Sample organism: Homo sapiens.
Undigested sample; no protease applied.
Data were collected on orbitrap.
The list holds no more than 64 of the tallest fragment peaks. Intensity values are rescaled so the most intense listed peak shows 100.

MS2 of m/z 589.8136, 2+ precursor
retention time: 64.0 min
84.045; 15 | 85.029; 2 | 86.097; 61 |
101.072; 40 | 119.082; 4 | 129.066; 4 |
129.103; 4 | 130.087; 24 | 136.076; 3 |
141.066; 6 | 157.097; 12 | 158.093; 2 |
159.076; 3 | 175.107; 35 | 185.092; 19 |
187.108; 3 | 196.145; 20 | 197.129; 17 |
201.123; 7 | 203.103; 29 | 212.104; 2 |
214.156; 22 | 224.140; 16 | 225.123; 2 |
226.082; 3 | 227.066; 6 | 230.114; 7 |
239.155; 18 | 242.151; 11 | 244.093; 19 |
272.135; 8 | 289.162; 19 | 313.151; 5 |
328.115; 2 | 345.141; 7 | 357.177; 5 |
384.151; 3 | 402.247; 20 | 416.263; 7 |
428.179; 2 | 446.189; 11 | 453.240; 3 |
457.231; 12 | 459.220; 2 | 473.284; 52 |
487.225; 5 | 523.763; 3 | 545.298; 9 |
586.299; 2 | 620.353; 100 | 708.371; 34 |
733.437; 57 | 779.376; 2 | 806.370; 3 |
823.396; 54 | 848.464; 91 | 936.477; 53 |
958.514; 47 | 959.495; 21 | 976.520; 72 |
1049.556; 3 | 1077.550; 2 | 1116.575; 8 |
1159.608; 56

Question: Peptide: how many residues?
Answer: Length: 10 residues.

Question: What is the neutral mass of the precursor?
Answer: 1177.613 Da [(m/z − 1.00728) × 2].

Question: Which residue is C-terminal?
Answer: Arginine, symbol R.

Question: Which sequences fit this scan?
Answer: TTQDLFAINR
Assignment confidence: firm
Alternatives: n/a

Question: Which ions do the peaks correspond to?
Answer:
mz,ion
289.162,y2+
402.247,y3+
473.284,y4+
620.353,y5+
733.437,y6+
848.464,y7+
976.520,y8+
203.103,b2+
446.189,b4+
158.093,y1-NH3+
272.135,y2-NH3+
958.514,y8-H2O+
959.495,y8-NH3+
185.092,b2-H2O+
313.151,b3-H2O+
428.179,b4-H2O+
175.107,a2+
212.104,int. TQ-H2O
230.114,int. TQ
244.093,int. QD
345.141,int. TQD
357.177,int. QDL
84.045,imm Q-NH3
86.097,imm L/I
101.072,imm Q

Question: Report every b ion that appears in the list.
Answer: b2 and b4.

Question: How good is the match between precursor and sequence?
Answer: A theoretical m/z of 589.8118 puts the error at +3.0 ppm.

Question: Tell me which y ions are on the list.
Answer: y2, y3, y4, y5, y6, y7 and y8.

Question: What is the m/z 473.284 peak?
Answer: Peak at m/z 473.284, assigned y4+: the last 4 residues (AINR), charge 1+.